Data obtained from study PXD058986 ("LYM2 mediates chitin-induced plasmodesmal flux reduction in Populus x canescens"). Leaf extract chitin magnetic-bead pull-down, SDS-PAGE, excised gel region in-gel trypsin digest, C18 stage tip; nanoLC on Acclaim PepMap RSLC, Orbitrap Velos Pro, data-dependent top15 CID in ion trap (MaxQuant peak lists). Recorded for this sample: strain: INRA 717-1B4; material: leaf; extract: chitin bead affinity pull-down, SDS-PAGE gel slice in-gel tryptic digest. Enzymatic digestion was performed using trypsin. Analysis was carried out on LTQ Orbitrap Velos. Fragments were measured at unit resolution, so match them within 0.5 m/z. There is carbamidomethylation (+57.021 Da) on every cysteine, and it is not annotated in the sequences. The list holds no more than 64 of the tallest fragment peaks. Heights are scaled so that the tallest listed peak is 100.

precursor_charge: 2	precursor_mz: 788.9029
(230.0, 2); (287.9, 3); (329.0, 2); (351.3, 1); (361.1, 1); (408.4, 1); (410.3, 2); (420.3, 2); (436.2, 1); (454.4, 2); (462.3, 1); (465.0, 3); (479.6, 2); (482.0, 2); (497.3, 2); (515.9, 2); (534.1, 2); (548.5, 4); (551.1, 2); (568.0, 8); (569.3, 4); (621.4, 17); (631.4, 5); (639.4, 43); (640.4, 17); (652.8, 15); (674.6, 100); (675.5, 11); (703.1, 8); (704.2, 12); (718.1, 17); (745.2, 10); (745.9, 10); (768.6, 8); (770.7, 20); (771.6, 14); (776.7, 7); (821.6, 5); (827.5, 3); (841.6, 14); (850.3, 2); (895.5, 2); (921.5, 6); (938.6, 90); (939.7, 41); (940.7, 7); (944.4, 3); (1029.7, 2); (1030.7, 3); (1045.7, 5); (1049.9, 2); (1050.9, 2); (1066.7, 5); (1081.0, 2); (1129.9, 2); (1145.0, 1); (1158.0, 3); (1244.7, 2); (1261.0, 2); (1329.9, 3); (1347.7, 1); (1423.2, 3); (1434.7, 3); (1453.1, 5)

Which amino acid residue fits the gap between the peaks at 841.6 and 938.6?
Here the gap is 97.0, a match for proline (P) with its residue mass of 97.1.

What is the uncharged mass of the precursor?
Mass (neutral) 1575.791 Da, computed as (m/z − 1.00728) × 2.

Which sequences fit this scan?
AASPPSQPPPVQSEGK
Certainty: high, 99%

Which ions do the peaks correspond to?
m/z 420.3: y4
m/z 548.5: y5
m/z 841.6: y8
m/z 938.6: y9
m/z 1066.7: y10
m/z 674.6: y13++
m/z 1434.7: y14
m/z 718.1: y14++
m/z 639.4: b7
m/z 1029.7: b11
m/z 1244.7: b13
m/z 921.5: y9-NH3
m/z 1329.9: y13-H2O
m/z 621.4: b7-H2O
m/z 640.4: b7 M+1
m/z 939.7: y9 M+1

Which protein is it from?
ATP synthase subunit beta (POPTR_010G116600, B9HWA2, Populus trichocarpa), residues 58 to 73 (other genes whose proteins hold it: 2).